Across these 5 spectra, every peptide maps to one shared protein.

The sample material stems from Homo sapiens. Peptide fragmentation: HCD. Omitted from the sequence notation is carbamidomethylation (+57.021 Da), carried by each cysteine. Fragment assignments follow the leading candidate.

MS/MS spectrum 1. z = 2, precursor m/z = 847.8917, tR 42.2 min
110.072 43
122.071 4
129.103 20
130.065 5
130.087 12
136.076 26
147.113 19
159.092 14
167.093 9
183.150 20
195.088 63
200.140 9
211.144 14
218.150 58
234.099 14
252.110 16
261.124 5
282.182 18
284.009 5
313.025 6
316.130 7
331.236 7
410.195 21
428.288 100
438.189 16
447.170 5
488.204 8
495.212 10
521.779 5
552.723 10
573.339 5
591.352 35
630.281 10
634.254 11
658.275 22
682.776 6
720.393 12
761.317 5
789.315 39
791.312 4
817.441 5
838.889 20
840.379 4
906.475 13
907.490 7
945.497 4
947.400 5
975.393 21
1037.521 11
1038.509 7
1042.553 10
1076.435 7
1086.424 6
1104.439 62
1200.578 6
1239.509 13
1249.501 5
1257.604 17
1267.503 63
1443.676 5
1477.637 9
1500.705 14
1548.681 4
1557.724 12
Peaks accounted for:
* 147.113 = y1
* 218.150 = y2
* 331.236 = y3
* 428.288 = y4
* 591.352 = y5
* 720.393 = y6
* 906.475 = y7
* 1037.521 = y8
* 1200.578 = y9
* 1257.604 = y10
* 1443.676 = y11
* 1500.705 = y12
* 1557.724 = y13
* 195.088 = b2
* 252.110 = b3
* 438.189 = b4
* 495.212 = b5
* 658.275 = b6
* 789.315 = b7
* 975.393 = b8
* 488.204 = b8^2
* 1104.439 = b9
* 552.723 = b9^2
* 1267.503 = b10
* 634.254 = b10^2
* 682.776 = b11^2
* 1477.637 = b12
* 1548.681 = b13
* 129.103 = y1-H2O
* 130.087 = y1-NH3
* 200.140 = y2-H2O
* 234.099 = b3-H2O
* 1086.424 = b9-H2O
* 1249.501 = b10-H2O
* 167.093 = a2
* 410.195 = a4
* 630.281 = a6
* 761.317 = a7
* 947.400 = a8
* 1239.509 = a10
* 838.889 = prec-H2O^2
* 183.150 = internal PI-CO
* 211.144 = internal PI
* 261.124 = internal YP
* 282.182 = internal PIA
* 316.130 = internal WE
* 447.170 = internal MWE
* 110.072 = imm(H)
* 136.076 = imm(Y)
* 159.092 = imm(W)
Hits:
* HGGWGYMWEYPIAK (prob. 0.99)

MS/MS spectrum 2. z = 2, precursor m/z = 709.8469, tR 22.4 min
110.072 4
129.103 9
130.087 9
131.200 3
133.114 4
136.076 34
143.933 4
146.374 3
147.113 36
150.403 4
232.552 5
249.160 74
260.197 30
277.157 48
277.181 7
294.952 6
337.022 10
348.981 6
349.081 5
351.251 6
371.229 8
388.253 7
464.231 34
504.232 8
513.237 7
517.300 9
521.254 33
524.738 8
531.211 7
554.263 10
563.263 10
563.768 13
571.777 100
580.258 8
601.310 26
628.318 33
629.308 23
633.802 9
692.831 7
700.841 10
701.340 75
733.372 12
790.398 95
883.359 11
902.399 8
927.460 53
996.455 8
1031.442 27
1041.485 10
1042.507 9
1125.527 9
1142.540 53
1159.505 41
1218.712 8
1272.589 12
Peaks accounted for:
* 147.113 = y1
* 260.197 = y2
* 388.253 = y3
* 517.300 = y4
* 733.372 = y6
* 790.398 = y7
* 927.460 = y8
* 464.231 = y8^2
* 1041.485 = y9
* 521.254 = y9^2
* 1142.540 = y10
* 571.777 = y10^2
* 628.318 = y11^2
* 277.157 = b2
* 629.308 = b5
* 902.399 = b8
* 1031.442 = b9
* 1159.505 = b10
* 580.258 = b10^2
* 1272.589 = b11
* 129.103 = y1-H2O
* 130.087 = y1-NH3
* 371.229 = y3-NH3
* 1125.527 = y10-NH3
* 563.263 = y10-NH3^2
* 249.160 = a2
* 601.310 = a5
* 700.841 = prec-H2O^2
* 701.340 = prec-NH3^2
* 110.072 = imm(H)
* 136.076 = imm(Y)
* 563.768 = y10-NH3^2 isotope
Hits:
* YITNHGSEEQIK (prob. 0.99)

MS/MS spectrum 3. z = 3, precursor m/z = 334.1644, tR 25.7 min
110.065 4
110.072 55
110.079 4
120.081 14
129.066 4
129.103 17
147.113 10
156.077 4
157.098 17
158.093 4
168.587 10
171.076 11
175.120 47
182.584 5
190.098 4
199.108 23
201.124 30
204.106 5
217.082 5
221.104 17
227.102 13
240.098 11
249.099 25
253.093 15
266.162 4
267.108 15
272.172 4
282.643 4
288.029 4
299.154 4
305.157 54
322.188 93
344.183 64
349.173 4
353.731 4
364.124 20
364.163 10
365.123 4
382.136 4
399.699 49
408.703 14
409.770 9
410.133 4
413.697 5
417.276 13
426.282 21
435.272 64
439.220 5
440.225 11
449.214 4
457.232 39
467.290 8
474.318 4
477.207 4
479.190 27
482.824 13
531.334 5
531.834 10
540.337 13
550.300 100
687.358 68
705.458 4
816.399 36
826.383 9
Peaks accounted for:
* 175.120 = y1
* 322.188 = y2
* 435.272 = y3
* 550.300 = y4
* 687.358 = y5
* 344.183 = y5^2
* 816.399 = y6
* 408.703 = y6^2
* 457.232 = y7^2
* 826.383 = b7
* 158.093 = y1-NH3
* 305.157 = y2-NH3
* 399.699 = y6-H2O^2
* 157.098 = a2
* 199.108 = internal PE-CO
* 227.102 = internal PE
* 249.099 = internal EH-H2O
* 253.093 = internal HD
* 267.108 = internal EH
* 364.124 = internal EHD-H2O
* 364.163 = internal PEH
* 382.136 = internal EHD
* 479.190 = internal PEHD
* 110.072 = imm(H)
* 120.081 = imm(F)
Hits:
* SPEHDIFR (prob. 0.99)

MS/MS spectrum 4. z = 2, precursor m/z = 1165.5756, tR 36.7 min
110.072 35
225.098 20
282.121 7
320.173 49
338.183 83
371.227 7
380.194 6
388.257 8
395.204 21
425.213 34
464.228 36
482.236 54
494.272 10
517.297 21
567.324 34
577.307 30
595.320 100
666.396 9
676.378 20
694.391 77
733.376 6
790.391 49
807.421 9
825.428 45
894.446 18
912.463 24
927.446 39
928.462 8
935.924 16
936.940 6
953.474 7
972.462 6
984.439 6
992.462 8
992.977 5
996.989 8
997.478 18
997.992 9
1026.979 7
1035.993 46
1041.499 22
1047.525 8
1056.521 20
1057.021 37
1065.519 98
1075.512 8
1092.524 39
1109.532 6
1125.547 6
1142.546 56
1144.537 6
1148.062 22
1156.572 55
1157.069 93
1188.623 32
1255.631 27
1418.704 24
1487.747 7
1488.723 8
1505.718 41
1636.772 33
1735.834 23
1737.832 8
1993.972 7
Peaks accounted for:
* 388.257 = y3
* 517.297 = y4
* 733.376 = y6
* 790.391 = y7
* 927.446 = y8
* 1041.499 = y9
* 1142.546 = y10
* 1255.631 = y11
* 1418.704 = y12
* 1505.718 = y13
* 1636.772 = y14
* 1735.834 = y15
* 953.474 = y17^2
* 996.989 = y18^2
* 1065.519 = y19^2
* 338.183 = b3
* 425.213 = b4
* 482.236 = b5
* 595.320 = b6
* 694.391 = b7
* 825.428 = b8
* 912.463 = b9
* 1188.623 = b11
* 1035.993 = b19^2
* 1092.524 = b20^2
* 371.227 = y3-NH3
* 1056.521 = y19-H2O^2
* 320.173 = b3-H2O
* 464.228 = b5-H2O
* 577.307 = b6-H2O
* 676.378 = b7-H2O
* 807.421 = b8-H2O
* 894.446 = b9-H2O
* 1026.979 = b19-H2O^2
* 567.324 = a6
* 666.396 = a7
* 1156.572 = prec-H2O^2
* 1157.069 = prec-NH3^2
* 225.098 = internal HS
* 282.121 = internal HSG
* 395.204 = internal IHSG
* 110.072 = imm(H)
* 1057.021 = y19-H2O^2 isotope
Hits:
* SIHSGIVMSYITNHGSEEQIK (prob. 0.99)

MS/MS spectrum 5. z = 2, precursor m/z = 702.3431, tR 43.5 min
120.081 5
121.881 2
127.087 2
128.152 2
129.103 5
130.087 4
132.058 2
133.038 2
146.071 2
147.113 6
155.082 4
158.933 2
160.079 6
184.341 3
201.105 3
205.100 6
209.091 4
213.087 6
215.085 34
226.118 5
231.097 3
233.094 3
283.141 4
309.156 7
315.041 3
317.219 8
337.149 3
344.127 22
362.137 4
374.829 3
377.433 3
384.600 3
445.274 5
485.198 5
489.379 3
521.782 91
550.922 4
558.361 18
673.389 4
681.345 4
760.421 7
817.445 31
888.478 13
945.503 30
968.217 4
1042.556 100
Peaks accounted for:
* 147.113 = y1
* 317.219 = y3
* 445.274 = y4
* 558.361 = y5
* 673.389 = y6
* 760.421 = y7
* 817.445 = y8
* 888.478 = y9
* 945.503 = y10
* 1042.556 = y11
* 521.782 = y11^2
* 233.094 = b2
* 362.137 = b3
* 129.103 = y1-H2O
* 130.087 = y1-NH3
* 215.085 = b2-H2O
* 344.127 = b3-H2O
* 205.100 = a2
* 127.087 = internal PG-CO
* 155.082 = internal PG
* 213.087 = internal TE-H2O
* 226.118 = internal PGA
* 231.097 = internal TE
* 283.141 = internal PGAG
* 485.198 = internal PGAGSD
Hits:
* MTEPGAGSDLQGIK (prob. 0.99)

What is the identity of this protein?
Long-chain specific acyl-CoA dehydrogenase, mitochondrial (ACADL, P28330).

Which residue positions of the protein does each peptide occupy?
SPEHDIFR (54-61), SIHSGIVMSYITNHGSEEQIK (135-155), YITNHGSEEQIK (144-155), MTEPGAGSDLQGIK (172-185), HGGWGYMWEYPIAK (387-400).

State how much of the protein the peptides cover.
The peptides cover 57 of the 430 residues, i.e. 13%.